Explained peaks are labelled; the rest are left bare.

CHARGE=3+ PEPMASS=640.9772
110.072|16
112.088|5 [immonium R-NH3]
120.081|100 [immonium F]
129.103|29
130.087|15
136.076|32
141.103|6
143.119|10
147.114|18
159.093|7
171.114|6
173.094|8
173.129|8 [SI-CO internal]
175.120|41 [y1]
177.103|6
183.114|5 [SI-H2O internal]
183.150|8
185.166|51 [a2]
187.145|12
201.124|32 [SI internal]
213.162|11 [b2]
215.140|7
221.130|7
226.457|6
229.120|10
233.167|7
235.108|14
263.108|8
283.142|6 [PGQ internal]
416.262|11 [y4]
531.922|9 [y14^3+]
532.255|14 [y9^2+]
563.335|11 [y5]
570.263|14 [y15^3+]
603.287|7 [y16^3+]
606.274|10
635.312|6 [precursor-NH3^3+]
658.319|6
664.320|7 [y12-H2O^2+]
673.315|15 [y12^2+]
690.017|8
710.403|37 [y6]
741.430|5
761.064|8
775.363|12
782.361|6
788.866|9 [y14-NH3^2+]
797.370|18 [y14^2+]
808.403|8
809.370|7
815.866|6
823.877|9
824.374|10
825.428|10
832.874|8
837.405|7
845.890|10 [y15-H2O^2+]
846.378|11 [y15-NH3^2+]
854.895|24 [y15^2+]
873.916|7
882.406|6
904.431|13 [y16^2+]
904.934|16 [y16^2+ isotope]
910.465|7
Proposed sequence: IVDTFPGQSIDFFGALR with a calcium ion in place of two protons (+37.947 Da); the site is not settled
Probability: 0.45
Next best: LVDTFPGQSIDFFGALR with a calcium ion in place of two protons (+37.947 Da) (unlocalised) [0.45]
The I/L forms fit the peaks equally well.
Measured neutral mass: 1919.910 Da

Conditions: The digest was prepared with trypsin. Fragmentation technique: HCD.